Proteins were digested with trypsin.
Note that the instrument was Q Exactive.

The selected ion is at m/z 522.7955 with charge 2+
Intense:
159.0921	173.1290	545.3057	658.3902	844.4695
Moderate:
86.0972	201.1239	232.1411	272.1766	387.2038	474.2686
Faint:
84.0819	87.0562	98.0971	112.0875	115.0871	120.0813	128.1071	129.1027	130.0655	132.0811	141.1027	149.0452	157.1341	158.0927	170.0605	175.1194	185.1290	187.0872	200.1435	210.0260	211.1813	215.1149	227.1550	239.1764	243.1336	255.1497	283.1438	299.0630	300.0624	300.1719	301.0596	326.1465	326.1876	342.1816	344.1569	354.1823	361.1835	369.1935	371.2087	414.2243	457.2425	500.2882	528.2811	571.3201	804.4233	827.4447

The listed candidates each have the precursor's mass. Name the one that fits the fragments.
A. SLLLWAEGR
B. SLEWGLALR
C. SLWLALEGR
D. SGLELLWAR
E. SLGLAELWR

C fits best.

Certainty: 0.99
Ion assignments:
* 86.0972 = L/I immonium
* 112.0875 = R-NH3 immonium
* 157.1341 = int(LA-CO)
* 158.0927 = y1-NH3
* 159.0921 = W immonium
* 173.1290 = a2
* 175.1194 = y1
* 185.1290 = int(LA)
* 201.1239 = b2
* 215.1149 = y2-NH3
* 232.1411 = y2
* 243.1336 = int(LE)
* 272.1766 = int(LW-CO)
* 300.1719 = int(LW)
* 344.1569 = y3-NH3
* 361.1835 = y3
* 369.1935 = b3-H2O
* 371.2087 = int(WLA)
* 387.2038 = b3
* 414.2243 = y7-NH3++
* 457.2425 = y4-NH3
* 474.2686 = y4
* 500.2882 = b4
* 528.2811 = y5-NH3
* 545.3057 = y5
* 571.3201 = b5
* 658.3902 = y6
* 827.4447 = y7-NH3
* 844.4695 = y7